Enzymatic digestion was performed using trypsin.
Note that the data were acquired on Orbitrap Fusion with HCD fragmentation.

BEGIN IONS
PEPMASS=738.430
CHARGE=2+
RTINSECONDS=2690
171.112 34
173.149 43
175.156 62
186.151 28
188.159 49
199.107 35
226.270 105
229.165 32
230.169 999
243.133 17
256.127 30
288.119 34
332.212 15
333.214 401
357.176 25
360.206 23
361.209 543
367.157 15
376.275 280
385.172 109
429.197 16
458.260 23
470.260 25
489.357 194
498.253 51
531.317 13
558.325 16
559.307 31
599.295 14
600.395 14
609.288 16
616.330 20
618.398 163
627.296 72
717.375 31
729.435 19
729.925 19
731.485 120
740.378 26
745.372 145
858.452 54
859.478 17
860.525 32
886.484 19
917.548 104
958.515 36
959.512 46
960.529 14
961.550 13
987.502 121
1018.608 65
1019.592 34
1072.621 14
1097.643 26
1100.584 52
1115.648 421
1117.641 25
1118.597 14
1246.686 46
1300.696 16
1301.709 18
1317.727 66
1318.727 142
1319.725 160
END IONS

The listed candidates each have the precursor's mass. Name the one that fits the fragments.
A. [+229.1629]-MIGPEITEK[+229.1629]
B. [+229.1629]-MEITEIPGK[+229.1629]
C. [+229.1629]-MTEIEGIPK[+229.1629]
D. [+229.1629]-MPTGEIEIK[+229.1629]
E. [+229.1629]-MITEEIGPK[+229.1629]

D fits best.

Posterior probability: 99%
Marked peaks: y1 = 376.275, y2 = 489.357, y3 = 618.398, y4 = 731.485, y5 = 860.525, y6 = 917.548, y8 = 1115.648, y8^2+ = 558.325, b1 = 361.209, b2 = 458.260, b3 = 559.307, b4 = 616.330, b5 = 745.372, b6 = 858.452, b7 = 987.502, b8 = 1100.584, y3-18 = 600.395, y8-18 = 1097.643, a1 = 333.214, a3 = 531.317, a5 = 717.375, int. PT-28 = 171.112, int. PT = 199.107, int. EI = 243.133, int. PTG = 256.127, int. TGE = 288.119, int. PTGE = 385.172, int. GEIE = 429.197, int. PTGEI = 498.253, int. PTGEIE = 627.296, cleaved tag = 230.169